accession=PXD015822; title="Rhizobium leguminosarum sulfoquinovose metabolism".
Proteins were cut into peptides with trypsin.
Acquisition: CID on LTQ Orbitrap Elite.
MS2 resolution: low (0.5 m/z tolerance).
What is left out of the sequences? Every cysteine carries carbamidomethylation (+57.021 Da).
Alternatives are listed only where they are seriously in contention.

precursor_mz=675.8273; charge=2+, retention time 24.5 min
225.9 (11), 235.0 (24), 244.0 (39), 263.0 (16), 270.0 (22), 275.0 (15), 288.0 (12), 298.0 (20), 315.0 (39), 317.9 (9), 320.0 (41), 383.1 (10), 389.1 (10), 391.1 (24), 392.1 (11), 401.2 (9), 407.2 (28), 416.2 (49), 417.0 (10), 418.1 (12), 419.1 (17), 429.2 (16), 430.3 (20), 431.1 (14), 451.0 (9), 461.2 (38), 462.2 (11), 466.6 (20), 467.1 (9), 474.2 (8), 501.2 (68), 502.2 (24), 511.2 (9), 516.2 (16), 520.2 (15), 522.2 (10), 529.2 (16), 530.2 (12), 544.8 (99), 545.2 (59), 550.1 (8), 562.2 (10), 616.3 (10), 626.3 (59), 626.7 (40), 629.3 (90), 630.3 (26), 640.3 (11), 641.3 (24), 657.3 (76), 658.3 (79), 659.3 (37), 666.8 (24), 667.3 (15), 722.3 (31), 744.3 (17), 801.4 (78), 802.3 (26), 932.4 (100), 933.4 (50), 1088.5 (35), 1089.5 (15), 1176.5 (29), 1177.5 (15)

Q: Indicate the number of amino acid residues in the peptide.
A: 12 amino acid residues.

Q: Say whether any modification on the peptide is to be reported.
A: No reportable modification.

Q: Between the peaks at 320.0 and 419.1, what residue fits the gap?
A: Gap 99.1: valine (V), residue mass 99.1.

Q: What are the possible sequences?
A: VYGVMGDKPNDR (99%)

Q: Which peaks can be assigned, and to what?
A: 932.4 (y8), 544.8 (y10++), 629.3 (y5), 801.4 (y7), 501.2 (y4), 626.3 (y11++), 933.4 (y8 13C), 320.0 (b3), 1088.5 (y10), 722.3 (b7), 1176.5 (b11), 630.3 (y5 13C), 802.3 (y7 13C), 391.1 (a4), 666.8 (parent-H2O++), 502.2 (y4 13C), 744.3 (y6), 419.1 (b4), 263.0 (b2), 516.2 (y9++), 1177.5 (b11 13C), 1089.5 (y10 13C), 522.2 (a5), 401.2 (b4-H2O or y7++), 550.1 (b5), 474.2 (b9++)

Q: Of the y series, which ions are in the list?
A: y4, y5, y6, y7, y8, y9, y10 and y11.

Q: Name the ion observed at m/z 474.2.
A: m/z 474.2 represents b9++, namely the first 9 residues (VYGVMGDKP), charge 2+.

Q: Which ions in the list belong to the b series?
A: b2, b3, b4, b5, b7, b9 and b11.

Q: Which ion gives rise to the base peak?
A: What appears at m/z 932.4 is y8, namely the last 8 residues (MGDKPNDR), charge 1+.